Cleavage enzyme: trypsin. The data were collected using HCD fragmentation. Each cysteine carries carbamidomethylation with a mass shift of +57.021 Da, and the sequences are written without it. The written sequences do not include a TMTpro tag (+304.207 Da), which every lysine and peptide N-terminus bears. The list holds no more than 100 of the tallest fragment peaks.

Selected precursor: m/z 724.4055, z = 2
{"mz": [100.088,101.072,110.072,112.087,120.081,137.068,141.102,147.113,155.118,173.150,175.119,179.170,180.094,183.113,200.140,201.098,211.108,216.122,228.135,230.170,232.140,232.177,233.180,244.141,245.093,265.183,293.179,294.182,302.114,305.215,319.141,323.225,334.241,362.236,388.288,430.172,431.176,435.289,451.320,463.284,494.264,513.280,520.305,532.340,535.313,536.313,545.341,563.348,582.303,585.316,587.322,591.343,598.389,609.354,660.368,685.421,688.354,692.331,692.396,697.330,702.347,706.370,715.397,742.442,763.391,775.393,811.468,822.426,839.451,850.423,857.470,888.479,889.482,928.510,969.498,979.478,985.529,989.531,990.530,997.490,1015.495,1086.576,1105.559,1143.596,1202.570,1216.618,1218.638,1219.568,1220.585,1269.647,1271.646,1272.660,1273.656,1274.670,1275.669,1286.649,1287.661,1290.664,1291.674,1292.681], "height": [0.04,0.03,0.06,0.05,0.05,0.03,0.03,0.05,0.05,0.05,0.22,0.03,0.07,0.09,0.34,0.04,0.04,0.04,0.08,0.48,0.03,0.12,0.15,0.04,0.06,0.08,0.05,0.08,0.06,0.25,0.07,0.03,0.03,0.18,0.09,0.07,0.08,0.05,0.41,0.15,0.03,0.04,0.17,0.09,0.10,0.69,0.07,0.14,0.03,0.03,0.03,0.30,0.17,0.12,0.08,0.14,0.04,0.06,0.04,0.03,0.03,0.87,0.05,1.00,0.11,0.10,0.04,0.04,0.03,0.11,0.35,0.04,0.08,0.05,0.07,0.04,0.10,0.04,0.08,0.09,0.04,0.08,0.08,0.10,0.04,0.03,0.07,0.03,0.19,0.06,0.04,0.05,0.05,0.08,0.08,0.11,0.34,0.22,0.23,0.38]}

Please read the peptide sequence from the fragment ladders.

The neutral mass is 1446.796 Da for the 2+ precursor at m/z 724.4055.

Reading from the C-terminal end, the y series starts at water plus a proton (19.018):
y1 451.320: +432.302 = K(+304.21)
y2 598.389: +147.069 = F
y3 685.421: +87.032 = S
y4 742.442: +57.021 = G
y5 857.470: +115.028 = perhaps D
y6 928.510: +71.040 = A
y7 985.529: +57.019 = G
y8 1086.576: +101.047 = T
How far from the last y ion to MH+? 361.23 = G with the terminal +304.21

b ladder (N-terminus first), start = proton (1.007):
b1 362.236: +361.229 = G with the terminal +304.21
b2 463.284: +101.048 = T
b3 520.305: +57.021 = G
b4 591.343: +71.038 = A
b5 706.370: +115.027 = perhaps D
b6 763.391: +57.021 = G
b7 850.423: +87.032 = S
b8 997.490: +147.067 = F
MH+ less water exceeds the last b ion by 432.30, corresponding to K(+304.21)

That gives GTGA(115.027 Da)GSFK; these steps do not settle the rest.

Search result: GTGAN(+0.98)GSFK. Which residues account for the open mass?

N(+0.98) weighs 115.027, for the gap of 115.027.
The whole peptide comes to 1446.796 Da, against 1446.796 measured.

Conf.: high
Marked peaks:
* 451.320 = y1
* 598.389 = y2
* 685.421 = y3
* 742.442 = y4
* 857.470 = y5
* 928.510 = y6
* 985.529 = y7
* 1086.576 = y8
* 362.236 = b1
* 463.284 = b2
* 520.305 = b3
* 591.343 = b4
* 706.370 = b5
* 763.391 = b6
* 850.423 = b7
* 997.490 = b8
* 688.354 = b5-H2O
* 979.478 = b8-H2O
* 334.241 = a1
* 435.289 = a2
* 563.348 = a4
* 822.426 = a7
* 969.498 = a8
* 715.397 = prec-H2O 2+
* 120.081 = immonium F
* 305.215 = cleaved tag